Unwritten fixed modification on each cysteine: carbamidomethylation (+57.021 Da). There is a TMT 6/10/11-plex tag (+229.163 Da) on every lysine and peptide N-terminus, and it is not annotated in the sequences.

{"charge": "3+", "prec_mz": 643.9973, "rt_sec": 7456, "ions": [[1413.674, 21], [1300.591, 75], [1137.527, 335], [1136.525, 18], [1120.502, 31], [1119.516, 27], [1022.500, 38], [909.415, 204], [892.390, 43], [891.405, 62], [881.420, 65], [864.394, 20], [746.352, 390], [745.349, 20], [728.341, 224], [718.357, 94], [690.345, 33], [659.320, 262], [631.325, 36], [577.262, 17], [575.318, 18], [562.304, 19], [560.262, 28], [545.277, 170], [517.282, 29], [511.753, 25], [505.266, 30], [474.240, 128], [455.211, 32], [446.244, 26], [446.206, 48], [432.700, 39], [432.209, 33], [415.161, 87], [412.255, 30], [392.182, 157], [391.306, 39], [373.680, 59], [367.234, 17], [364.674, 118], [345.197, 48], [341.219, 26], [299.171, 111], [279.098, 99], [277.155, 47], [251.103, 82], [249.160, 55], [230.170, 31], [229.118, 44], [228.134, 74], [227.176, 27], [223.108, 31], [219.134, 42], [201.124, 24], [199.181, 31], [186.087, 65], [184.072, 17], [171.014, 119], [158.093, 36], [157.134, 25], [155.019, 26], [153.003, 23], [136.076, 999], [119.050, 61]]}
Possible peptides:
1) DEANSYIDYLINALS (99%)
Theoretical neutral mass: 1928.9570 Da
Explained intensity: 82%
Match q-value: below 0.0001
Explained peaks: 136.076 (imm. Y); 746.352 (b5); 1137.527 (b8); 659.320 (b4); 728.341 (b5-H2O); 909.415 (b6); 545.277 (b3); 392.182 (internal-YID); 474.240 (b2); 299.171 (internal-INA); 279.098 (internal-DY); 718.357 (a5); 251.103 (internal-SY); 1300.591 (b9); 228.134 (internal-IN); 186.087 (internal-AN); 881.420 (a6); 891.405 (b6-H2O); 249.160 (internal-YI-CO); 345.197 (b1); 277.155 (internal-YI); 229.118 (internal-ID); 892.390 (b6-NH3); 219.134 (y2); 1022.500 (b7); 631.325 (a4); 158.093 (internal-AN-CO); 230.170 (cleaved tag); 199.181 (internal-LI-CO); 1120.502 (b8-NH3); 223.108 (internal-SY-CO); 412.255 (internal-LINA); 505.266 (internal-IDYL); 517.282 (a3); 227.176 (internal-LI); 1119.516 (b8-H2O); 341.219 (internal-LIN); 446.244 (a2); 201.124 (y2-H2O); 1413.674 (b10)

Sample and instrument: The sample comes from Synechococcus elongatus PCC 7942 = FACHB-805. The sample: strain: PCC 7942; method: TMT labelling, nanoLC-MS/MS Q Exactive HF-X, HCD DDA; mixed conditions: uninduced, 2 h induced, 4 h induced degron system (3 replicates each). Proteolysis was carried out with trypsin.